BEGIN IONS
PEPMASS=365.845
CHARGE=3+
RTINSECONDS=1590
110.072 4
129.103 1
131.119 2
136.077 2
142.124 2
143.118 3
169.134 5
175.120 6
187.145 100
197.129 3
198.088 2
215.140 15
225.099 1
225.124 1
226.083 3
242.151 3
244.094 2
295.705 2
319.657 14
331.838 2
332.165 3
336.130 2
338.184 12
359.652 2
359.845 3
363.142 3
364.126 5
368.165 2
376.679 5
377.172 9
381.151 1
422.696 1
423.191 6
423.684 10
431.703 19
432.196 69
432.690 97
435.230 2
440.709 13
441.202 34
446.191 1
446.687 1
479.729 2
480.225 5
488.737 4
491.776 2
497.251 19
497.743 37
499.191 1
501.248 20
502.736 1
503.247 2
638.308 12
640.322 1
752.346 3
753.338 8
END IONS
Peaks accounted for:
- y1, 175.120
- y2, 338.184
- y3, 501.248
- y4, 638.308
- y4^2+, 319.657
- y5, 753.338
- y5^2+, 377.172
- y6^2+, 441.202
- y7^2+, 497.743
- y7^3+, 332.165
- b2, 215.140
- y6-17^2+, 432.690
- b2-18, 197.129
- a2, 187.145
- parent-18^3+, 359.845
- int LQ, 242.151
- int QN(+0.98), 244.094
- int QN(+0.98)H, 381.151
- imm. H, 110.072
- imm. Y, 136.077
Top candidate: TLQN(+0.98)HYYR
Probability: 85%
Close rivals: TLQ(+0.98)NHYYR (confidence 10%)
Theoretical neutral mass: 1094.5145 Da
From protein: Poly(A)-specific ribonuclease PARN (PARN, O95453)
Location: 547-554
Protein's organism: Homo sapiens
Order not fixed by the main ion series: none

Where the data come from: Biological source: Homo sapiens. Fragmentation method: HCD.